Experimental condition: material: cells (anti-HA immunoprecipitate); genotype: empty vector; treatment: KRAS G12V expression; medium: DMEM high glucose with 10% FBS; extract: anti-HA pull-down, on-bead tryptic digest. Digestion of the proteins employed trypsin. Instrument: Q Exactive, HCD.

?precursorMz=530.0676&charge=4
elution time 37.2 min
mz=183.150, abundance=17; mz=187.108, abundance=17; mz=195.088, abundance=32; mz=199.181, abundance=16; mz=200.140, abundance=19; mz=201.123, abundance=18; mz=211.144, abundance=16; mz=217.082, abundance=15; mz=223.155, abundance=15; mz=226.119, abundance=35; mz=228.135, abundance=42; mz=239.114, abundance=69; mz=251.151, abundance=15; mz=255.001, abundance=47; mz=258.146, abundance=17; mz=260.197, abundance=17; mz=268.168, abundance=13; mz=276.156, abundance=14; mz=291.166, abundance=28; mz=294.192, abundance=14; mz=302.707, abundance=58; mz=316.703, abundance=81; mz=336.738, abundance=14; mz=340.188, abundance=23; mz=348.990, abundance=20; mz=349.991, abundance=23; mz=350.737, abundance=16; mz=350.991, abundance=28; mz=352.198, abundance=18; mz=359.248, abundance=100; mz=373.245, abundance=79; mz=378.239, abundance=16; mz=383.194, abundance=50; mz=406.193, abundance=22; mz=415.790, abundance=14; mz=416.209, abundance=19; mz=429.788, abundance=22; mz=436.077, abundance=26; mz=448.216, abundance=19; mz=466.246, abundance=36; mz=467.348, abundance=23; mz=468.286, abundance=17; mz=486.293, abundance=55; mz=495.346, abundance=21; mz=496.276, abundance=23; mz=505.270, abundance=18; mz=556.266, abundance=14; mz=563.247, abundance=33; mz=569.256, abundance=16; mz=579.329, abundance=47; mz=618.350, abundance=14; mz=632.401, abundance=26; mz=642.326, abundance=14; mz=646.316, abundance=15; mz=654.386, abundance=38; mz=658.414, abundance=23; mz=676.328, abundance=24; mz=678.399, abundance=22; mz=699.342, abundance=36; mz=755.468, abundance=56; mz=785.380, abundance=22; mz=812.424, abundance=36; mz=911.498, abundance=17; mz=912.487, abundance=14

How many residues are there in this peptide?
It has 19 residues.

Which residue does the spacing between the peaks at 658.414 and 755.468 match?
The two peaks differ by 97.054; this matches proline (P), residue mass 97.053.

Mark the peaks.
y2 at 260.20, int(PGL) at 268.17, b5++ at 316.70, b6++ at 373.25, y7++ at 378.24, int(PGLD) at 383.19, b7++ at 429.79, a4 at 467.35, b4 at 495.35, int(PGLDL) at 496.28, b5 at 632.40, y18+++ at 654.39, y6 at 658.41, y7 at 755.47

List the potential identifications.
RKPLHLISSSDKPGLDLLK
Estimated confidence: very strong

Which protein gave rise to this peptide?
Intermembrane lipid transfer protein VPS13C (VPS13C, Q709C8), residues 974 to 992.